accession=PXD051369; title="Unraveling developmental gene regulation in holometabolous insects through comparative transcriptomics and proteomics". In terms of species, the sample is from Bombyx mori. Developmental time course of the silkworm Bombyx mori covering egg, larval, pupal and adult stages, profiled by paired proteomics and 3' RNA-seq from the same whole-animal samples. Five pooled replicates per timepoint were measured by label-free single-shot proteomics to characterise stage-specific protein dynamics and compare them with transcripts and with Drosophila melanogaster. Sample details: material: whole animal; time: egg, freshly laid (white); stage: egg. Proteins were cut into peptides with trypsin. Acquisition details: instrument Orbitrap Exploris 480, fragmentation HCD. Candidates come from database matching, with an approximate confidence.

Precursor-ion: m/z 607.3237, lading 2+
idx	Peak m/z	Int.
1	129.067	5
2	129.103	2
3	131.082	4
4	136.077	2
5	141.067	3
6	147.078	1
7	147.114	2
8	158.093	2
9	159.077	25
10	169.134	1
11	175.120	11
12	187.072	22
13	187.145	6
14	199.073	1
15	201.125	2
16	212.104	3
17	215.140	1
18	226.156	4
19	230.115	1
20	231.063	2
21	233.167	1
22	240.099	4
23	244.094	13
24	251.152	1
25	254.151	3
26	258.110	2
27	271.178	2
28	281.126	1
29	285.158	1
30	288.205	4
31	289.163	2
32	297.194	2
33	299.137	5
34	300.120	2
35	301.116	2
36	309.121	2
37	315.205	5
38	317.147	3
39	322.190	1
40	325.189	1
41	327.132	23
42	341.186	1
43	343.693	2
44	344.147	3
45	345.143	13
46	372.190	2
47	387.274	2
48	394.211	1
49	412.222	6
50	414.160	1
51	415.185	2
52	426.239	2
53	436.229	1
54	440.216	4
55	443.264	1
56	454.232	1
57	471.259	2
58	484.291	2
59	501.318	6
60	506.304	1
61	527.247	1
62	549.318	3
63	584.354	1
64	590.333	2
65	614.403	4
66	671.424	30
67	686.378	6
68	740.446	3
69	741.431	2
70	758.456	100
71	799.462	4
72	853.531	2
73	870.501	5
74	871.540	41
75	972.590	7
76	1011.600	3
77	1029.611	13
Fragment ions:
y1-17	158.093
y1	175.120
b2	231.063
y2	322.190
y5^2	343.693
b3	344.147
b4	415.185
y3	436.229
y4	549.318
y5	686.378
y6	799.462
y7	870.501
Assignment: DDIALHLNFR, 0.90
Mods: none
Monoisotopic mass: 1212.6251 Da
Bonds covered: 8 of 9
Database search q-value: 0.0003
From protein: Galectin (A0A8R2M687)
Protein's organism: Bombyx mori
Precursor neutral mass: 1212.633 Da
Residues whose order the peaks leave open: none